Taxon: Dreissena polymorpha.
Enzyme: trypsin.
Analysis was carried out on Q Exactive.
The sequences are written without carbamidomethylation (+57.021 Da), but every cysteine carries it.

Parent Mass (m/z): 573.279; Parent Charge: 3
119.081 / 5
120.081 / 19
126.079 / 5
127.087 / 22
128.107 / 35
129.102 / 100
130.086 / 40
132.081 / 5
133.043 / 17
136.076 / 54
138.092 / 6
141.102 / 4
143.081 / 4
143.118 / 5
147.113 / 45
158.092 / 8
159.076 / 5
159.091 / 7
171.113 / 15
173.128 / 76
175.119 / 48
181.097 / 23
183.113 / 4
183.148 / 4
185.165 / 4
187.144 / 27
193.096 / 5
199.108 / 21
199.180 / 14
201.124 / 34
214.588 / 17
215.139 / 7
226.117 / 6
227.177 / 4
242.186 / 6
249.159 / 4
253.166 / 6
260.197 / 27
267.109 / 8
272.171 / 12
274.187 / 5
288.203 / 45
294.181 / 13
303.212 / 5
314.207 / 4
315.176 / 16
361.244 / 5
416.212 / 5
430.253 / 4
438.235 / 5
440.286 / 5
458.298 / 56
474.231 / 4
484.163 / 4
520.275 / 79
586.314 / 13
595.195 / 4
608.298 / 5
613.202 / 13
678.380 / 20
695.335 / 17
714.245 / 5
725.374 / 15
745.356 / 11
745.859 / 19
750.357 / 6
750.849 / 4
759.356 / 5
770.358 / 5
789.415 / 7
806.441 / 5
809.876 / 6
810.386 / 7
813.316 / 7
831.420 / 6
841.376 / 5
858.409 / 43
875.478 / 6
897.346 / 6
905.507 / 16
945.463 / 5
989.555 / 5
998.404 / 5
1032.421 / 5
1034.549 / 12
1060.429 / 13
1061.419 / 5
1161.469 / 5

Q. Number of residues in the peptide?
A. A total of 15 residues.

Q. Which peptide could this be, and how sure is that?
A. VTCGEHEVQGYPTLK
Conf.: 99%

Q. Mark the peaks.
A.
m/z 147.113: y1
m/z 260.197: y2
m/z 361.244: y3
m/z 458.298: y4
m/z 678.380: y6
m/z 806.441: y7
m/z 905.507: y8
m/z 1034.549: y9
m/z 586.314: y10++
m/z 759.356: y13++
m/z 809.876: y14++
m/z 201.124: b2
m/z 813.316: b7
m/z 129.102: y1-H2O
m/z 130.086: y1-NH3
m/z 242.186: y2-H2O
m/z 440.286: y4-H2O
m/z 789.415: y7-NH3
m/z 750.357: y13-H2O++
m/z 750.849: y13-NH3++
m/z 183.113: b2-H2O
m/z 173.128: a2
m/z 484.163: int(CGEH)
m/z 133.043: imm C(cam)
m/z 136.076: imm Y

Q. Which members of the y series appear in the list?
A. y1, y2, y3, y4, y6, y7, y8, y9, y10, y13 and y14.

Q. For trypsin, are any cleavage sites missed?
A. It has none.